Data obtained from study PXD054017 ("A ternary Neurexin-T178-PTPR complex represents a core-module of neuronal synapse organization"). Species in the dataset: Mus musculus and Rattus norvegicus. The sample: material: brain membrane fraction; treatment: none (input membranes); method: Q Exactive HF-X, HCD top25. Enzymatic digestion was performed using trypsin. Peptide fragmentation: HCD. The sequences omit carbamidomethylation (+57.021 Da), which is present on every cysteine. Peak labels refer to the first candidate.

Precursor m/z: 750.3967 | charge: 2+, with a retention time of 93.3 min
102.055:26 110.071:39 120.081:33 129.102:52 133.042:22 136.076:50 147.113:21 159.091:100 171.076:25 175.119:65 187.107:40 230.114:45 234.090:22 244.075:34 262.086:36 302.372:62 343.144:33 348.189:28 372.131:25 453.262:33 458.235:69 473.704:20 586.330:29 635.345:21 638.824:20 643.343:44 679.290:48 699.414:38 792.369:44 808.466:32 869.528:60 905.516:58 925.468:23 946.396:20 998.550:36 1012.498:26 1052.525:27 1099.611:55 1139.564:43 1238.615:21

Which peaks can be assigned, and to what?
{"y(1)+ +R": 175.119, "y(4)+ +PAD": 458.235, "y(5)+ +K": 586.330, "y(6)+ +L": 699.414, "y(8)+ +GI": 869.528, "y(9)+ +E": 998.550, "y(10)+ +T": 1099.611, "y(11)++ +W": 643.343, "a(2)+": 187.107, "Imm-E": 102.055, "Imm-W": 159.091}

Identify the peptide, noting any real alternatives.
DVWTEGILKPADR, probability 99%

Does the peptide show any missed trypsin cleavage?
Zero missed sites.

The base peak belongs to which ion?
Assignment for m/z 159.091: Imm-W, i.e. the immonium ion of tryptophan.

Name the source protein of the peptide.
480-kDa ankyrinG (Ank3, W6PPR4, Mus musculus), residues 3416 to 3428 (other genes whose proteins hold it: 1).